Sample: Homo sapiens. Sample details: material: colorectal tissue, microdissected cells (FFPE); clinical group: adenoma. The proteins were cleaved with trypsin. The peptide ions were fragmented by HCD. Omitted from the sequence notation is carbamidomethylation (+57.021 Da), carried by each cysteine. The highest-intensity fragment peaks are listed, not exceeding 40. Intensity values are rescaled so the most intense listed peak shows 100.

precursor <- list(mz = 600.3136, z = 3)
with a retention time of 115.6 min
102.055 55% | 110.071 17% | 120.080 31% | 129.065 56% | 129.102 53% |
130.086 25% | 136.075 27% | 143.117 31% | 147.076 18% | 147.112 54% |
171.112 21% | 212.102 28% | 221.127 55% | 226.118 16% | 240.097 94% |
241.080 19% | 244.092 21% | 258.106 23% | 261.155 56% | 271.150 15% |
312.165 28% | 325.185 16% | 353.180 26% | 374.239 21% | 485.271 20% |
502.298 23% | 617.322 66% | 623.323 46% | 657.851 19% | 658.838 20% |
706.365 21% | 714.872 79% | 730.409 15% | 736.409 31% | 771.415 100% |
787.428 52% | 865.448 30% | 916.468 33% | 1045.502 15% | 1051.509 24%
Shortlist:
1) EQLNRIEEGLDQINK (99%)
Modified residues: none; Monoisotopic mass: 1797.9221 Da; Share of listed intensity explained: 80%; Species: Homo sapiens
Peak assignments: 102.055 a1 | 129.102 y1-18 | 130.086 y1-17 | 143.117 int GL-28 | 147.112 y1 | 171.112 int GL | 240.097 b2-18 | 241.080 b2-17 | 244.092 int DQ | 258.106 b2 | 261.155 y2 | 271.150 int NR | 312.165 b5-18^2+ | 353.180 b3-18 | 374.239 y3 | 485.271 y4-17 | 502.298 y4 | 617.322 y5 | 623.323 b5-18 | 657.851 y11^2+ | 706.365 y12-17^2+ | 714.872 y12^2+ | 730.409 y6 | 736.409 b6-18 | 771.415 y13^2+ | 787.428 y7 | 865.448 b7-18 | 916.468 y8 | 1045.502 y9 | 1051.509 b9-18